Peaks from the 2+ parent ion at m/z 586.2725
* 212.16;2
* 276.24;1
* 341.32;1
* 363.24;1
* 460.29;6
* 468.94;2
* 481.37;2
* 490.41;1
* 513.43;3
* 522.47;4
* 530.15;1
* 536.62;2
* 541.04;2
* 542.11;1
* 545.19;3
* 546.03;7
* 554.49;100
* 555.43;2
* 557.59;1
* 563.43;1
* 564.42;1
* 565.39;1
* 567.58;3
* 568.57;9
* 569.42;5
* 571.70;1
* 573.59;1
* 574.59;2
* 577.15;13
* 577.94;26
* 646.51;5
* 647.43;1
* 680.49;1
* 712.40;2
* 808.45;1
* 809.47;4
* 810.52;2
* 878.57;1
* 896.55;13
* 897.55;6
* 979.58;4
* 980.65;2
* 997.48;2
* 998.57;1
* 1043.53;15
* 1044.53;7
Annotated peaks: 460.29 = y4 | 646.51 = y6 | 809.47 = y7 | 896.55 = y8 | 1043.53 = y9 | 522.47 = y9 2+ | 712.40 = b6 | 997.48 = b9 | 513.43 = y9-H2O 2+ | 979.58 = b9-H2O | 577.15 = parent-H2O 2+ | 647.43 = y6 isotope | 810.52 = y7 isotope | 897.55 = y8 isotope | 980.65 = b9-H2O isotope | 998.57 = b9 isotope | 1044.53 = y9 isotope
Proposed peptide: KM(+15.99)SYGEGVER (0.99)
Elemental formula: C48H78N14O18S
Precursor error: -3.0 ppm
Bond coverage: 6 of 9
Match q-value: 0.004
Observed mass: 1170.530 Da
Residues whose order the peaks leave open: G5-E6, G7-E9

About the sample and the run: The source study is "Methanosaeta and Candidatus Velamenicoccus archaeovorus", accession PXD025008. Sample details: run type: fraction series; organism: Methanosaeta and Candidatus Velamenicoccus archaeovorus (enrichment culture); material: cells; medium: methanogenic medium with limonene as carbon source; fraction: gel slice 10. Digestion was done with trypsin. Spectra were acquired by CID fragmentation; the instrument was LTQ Orbitrap Velos. Fragment m/z values are accurate only to about 0.5.